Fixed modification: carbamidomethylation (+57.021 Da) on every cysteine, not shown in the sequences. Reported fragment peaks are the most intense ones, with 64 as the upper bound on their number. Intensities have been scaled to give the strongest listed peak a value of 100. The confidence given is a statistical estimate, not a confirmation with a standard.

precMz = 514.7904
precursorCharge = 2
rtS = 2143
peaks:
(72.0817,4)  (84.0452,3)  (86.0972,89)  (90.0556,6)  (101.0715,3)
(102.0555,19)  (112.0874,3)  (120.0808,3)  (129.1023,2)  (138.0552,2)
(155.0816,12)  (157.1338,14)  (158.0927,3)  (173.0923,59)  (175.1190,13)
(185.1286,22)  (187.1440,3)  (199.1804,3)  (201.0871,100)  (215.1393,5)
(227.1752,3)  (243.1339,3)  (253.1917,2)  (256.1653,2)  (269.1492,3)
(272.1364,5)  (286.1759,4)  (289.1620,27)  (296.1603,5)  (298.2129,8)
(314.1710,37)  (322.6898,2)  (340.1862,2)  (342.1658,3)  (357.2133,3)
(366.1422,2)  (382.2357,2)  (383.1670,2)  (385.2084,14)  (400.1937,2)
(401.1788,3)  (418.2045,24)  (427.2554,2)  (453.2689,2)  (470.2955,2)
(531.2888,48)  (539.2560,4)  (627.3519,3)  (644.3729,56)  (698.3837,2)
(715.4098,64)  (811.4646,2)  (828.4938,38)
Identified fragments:
- 175.1190: y1
- 289.1620: y2
- 418.2045: y3
- 531.2888: y4
- 644.3729: y5
- 322.6898: y5^2+
- 715.4098: y6
- 828.4938: y7
- 201.0871: b2
- 314.1710: b3
- 385.2084: b4
- 158.0927: y1-NH3
- 272.1364: y2-NH3
- 400.1937: y3-H2O
- 401.1788: y3-NH3
- 627.3519: y5-NH3
- 698.3837: y6-NH3
- 811.4646: y7-NH3
- 296.1603: b3-H2O
- 173.0923: a2
- 286.1759: a3
- 357.2133: a4
- 157.1338: int(LA-CO)
- 185.1286: int(LA)
- 199.1804: int(LL-CO)
- 215.1393: int(EL-CO)
- 227.1752: int(LL)
- 243.1339: int(EL)
- 298.2129: int(LAL)
- 427.2554: int(ELAL)
- 84.0452: imm(E-H2O)
- 86.0972: imm(L/I)
- 102.0555: imm(E)
- 112.0874: imm(R-NH3)
Candidate peptides:
  AELALLENR (99%)
Molecular formula: C44H77N13O15; Precursor mass error: +0.0 ppm; Cleavages seen: 7 of 8; Taxon: Myxococcus xanthus; Order not shown by the fragments: A1-E2

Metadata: In terms of species, the sample is from Myxococcus xanthus DK 1622. Sample conditions: strain: DK1622 derivative. Proteolysis was carried out with trypsin. Instrument of acquisition: Q Exactive.